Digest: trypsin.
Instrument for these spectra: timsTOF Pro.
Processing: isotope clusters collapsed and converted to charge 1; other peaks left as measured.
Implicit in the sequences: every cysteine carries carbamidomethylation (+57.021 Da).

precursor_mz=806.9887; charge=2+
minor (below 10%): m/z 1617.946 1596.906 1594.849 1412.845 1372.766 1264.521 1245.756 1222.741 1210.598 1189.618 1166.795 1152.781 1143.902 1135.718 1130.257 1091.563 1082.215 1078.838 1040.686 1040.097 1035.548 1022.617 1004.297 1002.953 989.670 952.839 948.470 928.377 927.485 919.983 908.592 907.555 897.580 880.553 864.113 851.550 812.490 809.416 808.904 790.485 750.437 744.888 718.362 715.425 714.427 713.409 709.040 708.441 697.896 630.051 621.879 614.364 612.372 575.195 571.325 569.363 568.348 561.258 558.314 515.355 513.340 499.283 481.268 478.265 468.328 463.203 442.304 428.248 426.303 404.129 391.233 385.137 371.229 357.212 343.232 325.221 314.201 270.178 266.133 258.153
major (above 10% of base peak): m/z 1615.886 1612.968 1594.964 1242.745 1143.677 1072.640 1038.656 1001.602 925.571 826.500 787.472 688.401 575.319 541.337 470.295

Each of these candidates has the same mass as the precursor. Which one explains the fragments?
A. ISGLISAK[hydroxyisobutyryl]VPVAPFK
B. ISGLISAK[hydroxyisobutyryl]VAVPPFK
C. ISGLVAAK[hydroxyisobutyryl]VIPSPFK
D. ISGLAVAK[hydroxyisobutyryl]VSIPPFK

Answer C: ISGLVAAK[hydroxyisobutyryl]VIPSPFK.

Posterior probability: 90%
Peaks accounted for: 391.233 y3, 478.265 y4, 575.319 y5, 688.401 y6, 787.472 y7, 1001.602 y8, 1072.640 y9, 1143.677 y10, 1242.745 y11, 621.879 y11++, 1412.845 y13, 750.437 y14++, 371.229 b4, 470.295 b5, 541.337 b6, 612.372 b7, 826.500 b8, 925.571 b9, 1038.656 b10, 1135.718 b11, 1222.741 b12, 907.555 b9-H2O, 343.232 a4, 442.304 a5, 513.340 a6, 897.580 a9, 1612.968 precursor, 357.212 internal AAK[hydroxyisobutyryl]